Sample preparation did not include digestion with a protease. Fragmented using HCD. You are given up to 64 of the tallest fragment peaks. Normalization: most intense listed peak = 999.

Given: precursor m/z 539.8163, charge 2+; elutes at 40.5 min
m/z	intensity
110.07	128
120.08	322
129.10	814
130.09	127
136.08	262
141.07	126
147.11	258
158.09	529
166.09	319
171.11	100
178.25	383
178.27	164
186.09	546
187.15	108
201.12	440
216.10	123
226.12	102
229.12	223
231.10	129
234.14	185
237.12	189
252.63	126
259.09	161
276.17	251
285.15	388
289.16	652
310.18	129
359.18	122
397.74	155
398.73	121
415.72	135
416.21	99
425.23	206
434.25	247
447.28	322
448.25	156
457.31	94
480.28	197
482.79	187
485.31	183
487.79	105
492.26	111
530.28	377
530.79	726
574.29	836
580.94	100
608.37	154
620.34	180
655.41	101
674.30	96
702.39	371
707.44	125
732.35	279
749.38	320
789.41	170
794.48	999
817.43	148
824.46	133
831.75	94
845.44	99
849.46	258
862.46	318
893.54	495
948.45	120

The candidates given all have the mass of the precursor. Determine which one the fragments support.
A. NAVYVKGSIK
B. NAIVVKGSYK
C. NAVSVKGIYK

(C)

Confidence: 99%
Matched peaks: 147.11 -> y1, 310.18 -> y2, 480.28 -> y4, 608.37 -> y5, 707.44 -> y6, 794.48 -> y7, 397.74 -> y7++, 893.54 -> y8, 447.28 -> y8++, 482.79 -> y9++, 186.09 -> b2, 285.15 -> b3, 129.10 -> y1-H2O, 130.09 -> y1-NH3, 158.09 -> a2, 136.08 -> imm Y